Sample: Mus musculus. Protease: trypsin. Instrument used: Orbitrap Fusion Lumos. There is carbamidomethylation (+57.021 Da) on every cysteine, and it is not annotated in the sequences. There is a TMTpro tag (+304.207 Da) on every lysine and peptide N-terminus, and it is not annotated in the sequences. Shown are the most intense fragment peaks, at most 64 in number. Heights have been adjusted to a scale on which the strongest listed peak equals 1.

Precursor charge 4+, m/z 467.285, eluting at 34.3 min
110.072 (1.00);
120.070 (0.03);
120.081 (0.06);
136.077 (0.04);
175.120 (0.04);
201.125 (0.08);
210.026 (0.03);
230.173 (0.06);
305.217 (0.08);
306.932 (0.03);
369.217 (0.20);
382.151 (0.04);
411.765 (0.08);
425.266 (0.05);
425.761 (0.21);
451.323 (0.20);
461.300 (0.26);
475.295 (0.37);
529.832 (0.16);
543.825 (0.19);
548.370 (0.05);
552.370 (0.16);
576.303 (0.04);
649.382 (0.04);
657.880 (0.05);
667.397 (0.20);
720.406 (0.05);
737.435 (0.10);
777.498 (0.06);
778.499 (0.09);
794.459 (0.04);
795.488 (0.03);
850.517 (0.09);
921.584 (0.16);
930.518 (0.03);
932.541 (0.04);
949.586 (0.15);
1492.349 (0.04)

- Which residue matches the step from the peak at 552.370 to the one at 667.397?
  Subtraction gives 115.027, which matches the residue mass of aspartate (D) (115.027).

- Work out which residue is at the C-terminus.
  Lysine, written K.

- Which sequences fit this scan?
  RFELVHIDTK
Certainty: confident, 99%

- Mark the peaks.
  110.072 is immonium H | 475.295 is b5++ | 425.761 is b4++ | 667.397 is y3 | 451.323 is y1 | 369.217 is b3++ | 543.825 is b6++ | 921.584 is a5 | 552.370 is y2 | 949.586 is b5 | 737.435 is b3 | 850.517 is b4 | 305.217 is intact tag | 120.081 is immonium F | 657.880 is b8++ | 720.406 is b3-NH3 | 649.382 is y3-H2O